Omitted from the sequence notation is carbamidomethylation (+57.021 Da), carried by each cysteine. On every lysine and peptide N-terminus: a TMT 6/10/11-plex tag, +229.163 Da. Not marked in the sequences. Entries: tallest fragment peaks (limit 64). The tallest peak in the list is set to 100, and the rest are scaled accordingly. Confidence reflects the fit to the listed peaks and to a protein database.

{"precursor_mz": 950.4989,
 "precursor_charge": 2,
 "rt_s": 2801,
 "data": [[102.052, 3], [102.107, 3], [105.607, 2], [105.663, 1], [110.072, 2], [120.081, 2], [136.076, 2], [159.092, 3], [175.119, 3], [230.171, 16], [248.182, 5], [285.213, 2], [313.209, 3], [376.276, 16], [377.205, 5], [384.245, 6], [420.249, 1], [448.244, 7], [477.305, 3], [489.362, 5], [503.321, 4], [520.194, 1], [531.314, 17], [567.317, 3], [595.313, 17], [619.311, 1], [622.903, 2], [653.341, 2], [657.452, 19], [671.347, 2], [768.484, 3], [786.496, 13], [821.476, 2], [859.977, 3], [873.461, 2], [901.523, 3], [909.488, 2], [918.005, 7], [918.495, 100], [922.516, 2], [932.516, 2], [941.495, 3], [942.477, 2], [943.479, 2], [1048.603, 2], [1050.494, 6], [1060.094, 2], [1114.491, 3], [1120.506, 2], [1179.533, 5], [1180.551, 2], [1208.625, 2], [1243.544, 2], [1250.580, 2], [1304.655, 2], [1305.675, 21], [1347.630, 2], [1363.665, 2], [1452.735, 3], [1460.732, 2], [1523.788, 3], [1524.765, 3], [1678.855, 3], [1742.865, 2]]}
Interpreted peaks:
376.276	y1
489.362	y2
657.452	y4
786.496	y5
901.523	y6
1208.625	y8
1305.675	y9
653.341	y9++
1452.735	y10
1523.788	y11
377.205	b1
448.244	b2
595.313	b3
1114.491	b7
1243.544	b8
768.484	y5-H2O
384.245	b2-CH4SO
531.314	b3-CH4SO
1050.494	b7-CH4SO
1179.533	b8-CH4SO
1347.630	b10-CH4SO
420.249	a2
567.317	a3
918.495	precursor-CH4SO++
941.495	precursor-H2O++
120.081	immonium F
230.171	whole tag
Peptide call: M(ox)AFPCFDEPALK (fairly high)
Formula: C81[13C]8H136N16[15N]2O23S2 | Theoretical neutral mass: 1898.9676 Da | Bond coverage: 9 of 11 | Protein: Endoplasmic reticulum aminopeptidase 1 (Erap1, Q9JJ22) | Precursor neutral mass: 1898.983 Da | Order taken from the database: C5-F6, P9-A10

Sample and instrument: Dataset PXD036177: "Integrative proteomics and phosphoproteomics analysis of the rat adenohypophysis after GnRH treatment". The origin of the sample is Rattus norvegicus. Conditions of this sample: material: adenohypophysis; multiplexed conditions: negative control and GnRH (gonadorelin) treated. Proteolysis: trypsin. Data were collected with HCD fragmentation on Q Exactive HF.